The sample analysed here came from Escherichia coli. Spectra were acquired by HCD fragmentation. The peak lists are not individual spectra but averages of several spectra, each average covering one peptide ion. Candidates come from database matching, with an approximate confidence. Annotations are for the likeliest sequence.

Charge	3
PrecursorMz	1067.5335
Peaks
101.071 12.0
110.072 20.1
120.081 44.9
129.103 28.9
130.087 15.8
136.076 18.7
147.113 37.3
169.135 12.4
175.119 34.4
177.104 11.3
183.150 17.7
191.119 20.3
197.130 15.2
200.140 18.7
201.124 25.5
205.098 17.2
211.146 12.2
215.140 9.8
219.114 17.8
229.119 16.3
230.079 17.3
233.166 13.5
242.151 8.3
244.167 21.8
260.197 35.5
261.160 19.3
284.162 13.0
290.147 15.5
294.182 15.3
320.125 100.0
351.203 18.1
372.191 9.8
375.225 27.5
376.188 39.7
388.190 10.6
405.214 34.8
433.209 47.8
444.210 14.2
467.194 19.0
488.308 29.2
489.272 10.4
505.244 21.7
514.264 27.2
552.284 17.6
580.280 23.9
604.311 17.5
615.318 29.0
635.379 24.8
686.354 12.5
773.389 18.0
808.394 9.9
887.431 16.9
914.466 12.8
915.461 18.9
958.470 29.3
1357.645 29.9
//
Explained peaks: 101.071 -> imm Q, 120.081 -> imm F, 129.103 -> y1-H2O, 130.087 -> y1-NH3, 136.076 -> imm Y, 147.113 -> y1, 191.119 -> a2, 219.114 -> b2, 294.182 -> y2, 351.203 -> y3, 372.191 -> internal SGLN, 444.210 -> internal TNLD, 505.244 -> b5, 514.264 -> y4, 604.311 -> b6, 615.318 -> y5, 686.354 -> y6, 773.389 -> y7, 887.431 -> y8, 958.470 -> y9, 1357.645 -> y13
Candidate: AFSQAVSGLNAAATNLDVIGN(deam)NIANSATYGFK
Confidence: 45%
Also possible: AFSQAVSGLNAAATNLDVIGNN(deam)IANSATYGFK, 40%
Protein match: Flagellar hook protein FlgE (flgE, P75937); Protein's organism: Escherichia coli